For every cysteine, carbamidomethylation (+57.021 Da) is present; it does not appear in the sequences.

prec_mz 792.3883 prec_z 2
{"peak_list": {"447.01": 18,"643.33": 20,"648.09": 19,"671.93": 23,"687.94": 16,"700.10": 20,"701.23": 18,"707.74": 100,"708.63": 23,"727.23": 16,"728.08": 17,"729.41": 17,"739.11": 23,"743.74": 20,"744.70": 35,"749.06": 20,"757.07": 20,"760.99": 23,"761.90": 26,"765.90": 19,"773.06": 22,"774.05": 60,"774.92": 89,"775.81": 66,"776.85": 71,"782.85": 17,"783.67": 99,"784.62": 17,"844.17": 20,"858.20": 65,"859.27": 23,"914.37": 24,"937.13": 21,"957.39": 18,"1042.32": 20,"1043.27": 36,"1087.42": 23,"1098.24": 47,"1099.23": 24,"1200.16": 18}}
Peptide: AVDVTGPN[Deamidated]EGPVQGSR (prob. 40%) or other (prob. 60%)
Neutral mass: 1582.762 Da
Peak identities: 447.01 y4 | 643.33 y6 | 707.74 y14^2 | 757.07 y15^2 | 783.67 parent-H2O^2 | 1098.24 y11 | 1099.23 y11 13C

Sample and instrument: Peptides were produced with trypsin as the protease. Fragmentation: CID. The fragment scans are low resolution (about ±0.5 m/z).